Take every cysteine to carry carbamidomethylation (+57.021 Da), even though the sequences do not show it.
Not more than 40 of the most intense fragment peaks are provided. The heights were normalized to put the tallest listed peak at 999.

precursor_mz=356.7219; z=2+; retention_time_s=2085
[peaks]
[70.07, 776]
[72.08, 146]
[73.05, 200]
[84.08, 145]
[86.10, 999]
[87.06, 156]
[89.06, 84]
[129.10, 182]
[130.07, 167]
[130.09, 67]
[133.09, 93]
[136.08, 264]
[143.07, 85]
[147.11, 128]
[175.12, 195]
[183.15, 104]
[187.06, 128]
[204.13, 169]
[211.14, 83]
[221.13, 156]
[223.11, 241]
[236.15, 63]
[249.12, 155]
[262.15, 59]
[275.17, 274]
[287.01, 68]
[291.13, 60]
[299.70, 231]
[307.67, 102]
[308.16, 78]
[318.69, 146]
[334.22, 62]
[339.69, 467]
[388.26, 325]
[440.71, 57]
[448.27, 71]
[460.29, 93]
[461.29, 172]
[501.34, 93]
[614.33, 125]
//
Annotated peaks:
86.10 imm. L/I
70.07 imm. P
388.26 y(4)
275.17 y(3)
299.70 y(6)²⁺
129.10 y(1)-H2O
204.13 y(2)
87.06 a(1)
84.08 imm. K-NH3
147.11 y(1)
183.15 int(PL-CO)
501.34 y(5)
211.14 int(PL)
308.16 b(3)-NH3
130.09 y(1)-NH3
Peptide call: NPLIAGK
Confidence in the match: secure, 99%
Modified residues: none
Formula: C32H57N9O9
Monoisotopic mass: 711.4279 Da
Intensity explained: 52%
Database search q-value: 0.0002
Species: Homo sapiens
Neutral mass: 711.429 Da

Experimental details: organism=Homo sapiens. Protein cleavage by trypsin. Data were collected with HCD fragmentation on Q Exactive HF.